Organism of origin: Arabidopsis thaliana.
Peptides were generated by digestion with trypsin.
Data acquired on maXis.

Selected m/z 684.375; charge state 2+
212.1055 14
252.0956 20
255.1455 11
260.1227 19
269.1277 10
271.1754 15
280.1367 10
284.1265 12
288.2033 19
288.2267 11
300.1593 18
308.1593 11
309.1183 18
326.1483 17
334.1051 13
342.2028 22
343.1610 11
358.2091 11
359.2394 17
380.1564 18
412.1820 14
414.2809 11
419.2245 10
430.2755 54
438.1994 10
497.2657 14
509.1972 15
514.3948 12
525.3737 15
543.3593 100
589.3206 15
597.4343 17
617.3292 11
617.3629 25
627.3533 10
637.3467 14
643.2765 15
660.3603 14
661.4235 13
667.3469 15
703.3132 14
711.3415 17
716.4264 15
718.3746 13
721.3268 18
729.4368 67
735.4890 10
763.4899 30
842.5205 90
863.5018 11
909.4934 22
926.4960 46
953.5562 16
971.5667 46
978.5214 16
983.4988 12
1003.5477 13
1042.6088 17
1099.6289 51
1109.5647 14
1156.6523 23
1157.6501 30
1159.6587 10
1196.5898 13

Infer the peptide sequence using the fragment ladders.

The precursor is at m/z 684.375, its charge is 2+, and its neutral mass is 1366.735 Da.

y series (read from the C-terminus; start 19.018, water plus a proton):
y2 288.2033: +269.1855 = tentatively L/I + R, order unknown
y3 359.2394: +71.0361 = A
y4 430.2755: +71.0361 = A
y5 543.3593: +113.0838 = L/I
y6 729.4368: +186.0775 = W
y7 842.5205: +113.0837 = L/I
y8 971.5667: +129.0462 = E
y9 1042.6088: +71.0421 = A
y10 1099.6289: +57.0201 = G
y11 1156.6523: +57.0234 = G
Whole peptide (MH+) minus the last y ion: 211.09 = tentatively N + P, order unknown

From a start of one proton (1.007), the b ions read from the N-terminal end:
b2 212.1055: +211.0982 = tentatively N + P, order unknown
b3 269.1277: +57.0222 = G
b4 326.1483: +57.0206 = G

Together the steps give [211.0982]GGAELWLAA[269.1855], with each open stretch written as its mass. I and L are not distinguished.

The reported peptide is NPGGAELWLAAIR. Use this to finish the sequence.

211.0982: NP, 211.096 by calculation
269.1855: IR, 269.185 by calculation
The peptide's calculated mass is 1366.736 Da.

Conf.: high, 99%
Fragment ions: b2 212.1055, b3-NH3 252.0956, b3 269.1277, y2-NH3 271.1754, y2 288.2033, b4-NH3 309.1183, b4 326.1483, y3 359.2394, b5-NH3 380.1564, internal-PGGAE 412.1820, y4 430.2755, b6-NH3 509.1972, y5 543.3593, y12++ 627.3533, y6 729.4368, y7 842.5205, y8-H2O 953.5562, y8 971.5667, y9 1042.6088, y10 1099.6289, y11 1156.6523, y11 iso1 1157.6501